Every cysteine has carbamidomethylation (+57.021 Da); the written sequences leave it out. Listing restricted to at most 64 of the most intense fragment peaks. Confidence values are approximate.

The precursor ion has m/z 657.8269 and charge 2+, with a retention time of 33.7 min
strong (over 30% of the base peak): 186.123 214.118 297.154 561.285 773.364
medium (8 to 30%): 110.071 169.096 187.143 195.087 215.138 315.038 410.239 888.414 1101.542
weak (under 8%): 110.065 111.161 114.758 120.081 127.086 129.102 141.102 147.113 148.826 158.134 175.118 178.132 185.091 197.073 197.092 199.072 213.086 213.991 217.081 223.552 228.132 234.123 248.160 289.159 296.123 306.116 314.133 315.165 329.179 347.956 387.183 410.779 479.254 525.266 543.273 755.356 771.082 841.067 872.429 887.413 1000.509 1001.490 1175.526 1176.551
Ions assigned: 147.113 = y1; 248.160 = y2; 561.285 = y5; 773.364 = y7; 387.183 = y7++; 887.413 = y8; 1101.542 = y10; 214.118 = b2; 315.165 = b3; 129.102 = y1-H2O; 543.273 = y5-H2O; 755.356 = y7-H2O; 197.092 = b2-NH3; 297.154 = b3-H2O; 410.239 = b4-H2O; 525.266 = b5-NH3; 186.123 = a2; 185.091 = internal PS; 187.143 = internal TL-CO; 199.072 = internal SE-H2O; 213.086 = internal PD; 215.138 = internal TL; 217.081 = internal SE; 228.132 = internal LN; 296.123 = internal PSE-H2O; 314.133 = internal PSE; 329.179 = internal TLN
Sequences that fit:
1. NVTLNPDPSETK, probability 0.99
Modifications: none
Molecular formula: C55H91N15O22
Explained intensity: 70%
Bond coverage: 7 of 11
From protein: Isopentenyl-diphosphate delta-isomerase 2 (IDI2, Q9BXS1)
Taxon: Homo sapiens
Precursor neutral mass: 1313.639 Da
Order not fixed by the main ion series: N1-V2, P6-D7, P8-E10

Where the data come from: The sample is from Homo sapiens. Proteins were subjected to digestion with trypsin. Fragmentation by HCD.